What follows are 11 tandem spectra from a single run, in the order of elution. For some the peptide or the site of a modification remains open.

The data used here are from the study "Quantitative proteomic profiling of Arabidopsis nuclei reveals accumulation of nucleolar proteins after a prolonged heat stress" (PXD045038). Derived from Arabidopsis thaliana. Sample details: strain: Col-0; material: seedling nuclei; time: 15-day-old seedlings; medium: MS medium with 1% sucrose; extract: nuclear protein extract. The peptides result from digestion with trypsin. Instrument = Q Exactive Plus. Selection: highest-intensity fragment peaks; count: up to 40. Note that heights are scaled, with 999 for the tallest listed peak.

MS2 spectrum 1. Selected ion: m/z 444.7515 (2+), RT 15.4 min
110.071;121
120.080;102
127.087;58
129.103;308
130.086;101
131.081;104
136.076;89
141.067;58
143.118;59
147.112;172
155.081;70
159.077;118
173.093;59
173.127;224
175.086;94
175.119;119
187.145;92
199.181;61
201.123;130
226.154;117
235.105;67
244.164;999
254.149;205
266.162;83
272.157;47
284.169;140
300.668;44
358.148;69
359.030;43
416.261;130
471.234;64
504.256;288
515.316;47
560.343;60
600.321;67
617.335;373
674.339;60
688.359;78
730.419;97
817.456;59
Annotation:
ion	m/z
y1	147.112
y2	284.169
y4	504.256
y5	617.335
y6	730.419
y7	817.456
b2	159.077
b3	272.157
y1-H2O	129.103
y1-NH3	130.086
y2-H2O	266.162
y5-NH3	600.321
b2-H2O	141.067
b3-H2O	254.149
a2	131.081
a3	244.164
SI-CO internal	173.127
SI internal	201.123
GYH internal	358.148
LGYH internal	471.234
H immonium	110.071
Y immonium	136.076
Peptide matches:
1. ASILGYHK - 95%
Molecular formula: C41H65N11O11
Intensity explained: 74%

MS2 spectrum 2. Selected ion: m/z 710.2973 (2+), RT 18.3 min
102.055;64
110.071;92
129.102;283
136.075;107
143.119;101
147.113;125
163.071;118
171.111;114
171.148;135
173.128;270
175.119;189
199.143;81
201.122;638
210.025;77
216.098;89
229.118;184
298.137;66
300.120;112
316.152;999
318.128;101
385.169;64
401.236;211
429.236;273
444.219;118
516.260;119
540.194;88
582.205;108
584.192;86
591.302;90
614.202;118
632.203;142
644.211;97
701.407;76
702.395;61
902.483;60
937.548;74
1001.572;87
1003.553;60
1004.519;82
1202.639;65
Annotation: none
Peptide matches: none found

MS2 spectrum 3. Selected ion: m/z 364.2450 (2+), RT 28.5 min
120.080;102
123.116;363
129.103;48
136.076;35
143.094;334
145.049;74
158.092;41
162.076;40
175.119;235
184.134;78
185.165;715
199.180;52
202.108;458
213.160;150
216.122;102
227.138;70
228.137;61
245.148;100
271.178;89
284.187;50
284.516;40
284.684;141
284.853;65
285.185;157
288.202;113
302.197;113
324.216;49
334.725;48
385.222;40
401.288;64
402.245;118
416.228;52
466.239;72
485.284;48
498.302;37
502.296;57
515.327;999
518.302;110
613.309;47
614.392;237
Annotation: none
Peptide matches: unknown

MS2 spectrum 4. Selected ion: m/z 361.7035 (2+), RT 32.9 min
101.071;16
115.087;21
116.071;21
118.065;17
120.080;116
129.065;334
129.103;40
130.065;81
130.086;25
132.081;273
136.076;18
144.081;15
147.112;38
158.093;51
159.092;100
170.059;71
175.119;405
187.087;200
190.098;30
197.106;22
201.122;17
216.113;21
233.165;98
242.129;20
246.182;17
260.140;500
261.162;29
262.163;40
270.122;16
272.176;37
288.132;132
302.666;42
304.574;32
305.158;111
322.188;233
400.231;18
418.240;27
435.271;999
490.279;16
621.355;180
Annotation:
ion	m/z
y1	175.119
y2	272.176
y3	400.231
b2	129.065
y1-NH3	158.093
b4-H2O	305.158
a2	101.071
Peptide matches:
1. GAPPQPR - 30%

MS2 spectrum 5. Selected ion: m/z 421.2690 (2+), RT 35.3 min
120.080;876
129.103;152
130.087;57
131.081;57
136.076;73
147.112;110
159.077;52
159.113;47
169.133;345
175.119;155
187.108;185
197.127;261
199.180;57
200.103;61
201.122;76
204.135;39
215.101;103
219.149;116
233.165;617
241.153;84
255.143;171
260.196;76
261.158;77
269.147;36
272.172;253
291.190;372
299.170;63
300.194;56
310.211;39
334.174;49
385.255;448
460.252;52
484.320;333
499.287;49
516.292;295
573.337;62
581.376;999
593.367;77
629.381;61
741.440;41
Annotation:
ion	m/z
y1	175.119
y2	272.172
y3	385.255
y4	484.320
y5	581.376
y5++	291.190
b2	261.158
y2-NH3	255.143
a2	233.165
PV-CO internal	169.133
PV internal	197.127
IPV internal	310.211
F immonium	120.080
Peptide matches:
1. FIPVIPR - 80%

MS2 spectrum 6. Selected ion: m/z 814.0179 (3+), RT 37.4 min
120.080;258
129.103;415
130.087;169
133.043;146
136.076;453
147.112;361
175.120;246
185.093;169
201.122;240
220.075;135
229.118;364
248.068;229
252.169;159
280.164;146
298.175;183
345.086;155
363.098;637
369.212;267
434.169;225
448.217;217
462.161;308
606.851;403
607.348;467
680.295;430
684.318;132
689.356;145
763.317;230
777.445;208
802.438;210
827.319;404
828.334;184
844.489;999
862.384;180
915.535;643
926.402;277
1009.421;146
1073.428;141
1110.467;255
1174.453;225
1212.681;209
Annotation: none
Peptide matches: no confident match

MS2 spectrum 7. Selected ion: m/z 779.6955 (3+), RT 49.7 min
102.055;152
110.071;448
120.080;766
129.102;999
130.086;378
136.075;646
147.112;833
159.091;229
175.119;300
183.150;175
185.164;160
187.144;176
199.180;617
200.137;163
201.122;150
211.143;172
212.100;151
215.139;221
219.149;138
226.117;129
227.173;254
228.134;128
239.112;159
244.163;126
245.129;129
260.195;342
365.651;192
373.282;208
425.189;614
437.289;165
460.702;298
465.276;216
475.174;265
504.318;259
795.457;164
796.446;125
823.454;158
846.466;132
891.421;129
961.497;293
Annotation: none
Peptide matches: unassigned

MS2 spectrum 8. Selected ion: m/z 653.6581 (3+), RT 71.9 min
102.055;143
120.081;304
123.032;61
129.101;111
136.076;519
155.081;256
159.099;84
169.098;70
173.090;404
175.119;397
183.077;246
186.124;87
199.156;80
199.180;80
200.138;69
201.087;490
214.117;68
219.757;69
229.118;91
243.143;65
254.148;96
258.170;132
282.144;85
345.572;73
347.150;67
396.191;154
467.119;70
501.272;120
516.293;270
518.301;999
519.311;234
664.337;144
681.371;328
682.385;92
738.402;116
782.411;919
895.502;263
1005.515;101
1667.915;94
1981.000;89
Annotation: none
Peptide matches: no peptide assigned

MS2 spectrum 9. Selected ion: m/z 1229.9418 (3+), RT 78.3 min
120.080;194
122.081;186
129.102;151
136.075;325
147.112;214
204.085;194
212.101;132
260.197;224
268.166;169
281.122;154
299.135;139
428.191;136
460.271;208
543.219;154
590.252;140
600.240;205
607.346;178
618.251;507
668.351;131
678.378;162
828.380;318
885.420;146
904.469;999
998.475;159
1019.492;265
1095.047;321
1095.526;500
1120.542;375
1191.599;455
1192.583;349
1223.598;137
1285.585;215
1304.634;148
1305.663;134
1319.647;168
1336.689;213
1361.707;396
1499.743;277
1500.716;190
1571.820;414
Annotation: none
Peptide matches: no confident match

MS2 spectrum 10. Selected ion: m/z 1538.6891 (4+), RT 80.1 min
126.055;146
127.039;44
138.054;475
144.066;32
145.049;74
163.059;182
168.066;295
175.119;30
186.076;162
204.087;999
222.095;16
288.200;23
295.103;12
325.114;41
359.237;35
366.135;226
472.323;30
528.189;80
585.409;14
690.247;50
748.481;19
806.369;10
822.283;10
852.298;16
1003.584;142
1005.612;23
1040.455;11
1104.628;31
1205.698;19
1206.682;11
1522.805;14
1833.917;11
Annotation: none
Peptide matches: unassigned

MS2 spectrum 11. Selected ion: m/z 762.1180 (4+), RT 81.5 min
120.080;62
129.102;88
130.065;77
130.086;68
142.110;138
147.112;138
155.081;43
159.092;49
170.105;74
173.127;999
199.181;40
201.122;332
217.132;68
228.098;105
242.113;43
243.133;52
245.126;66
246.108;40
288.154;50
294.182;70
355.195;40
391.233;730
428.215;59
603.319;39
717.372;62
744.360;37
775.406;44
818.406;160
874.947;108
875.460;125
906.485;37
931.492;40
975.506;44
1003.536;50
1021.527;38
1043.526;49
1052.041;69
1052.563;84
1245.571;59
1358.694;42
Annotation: none
Peptide matches: unassigned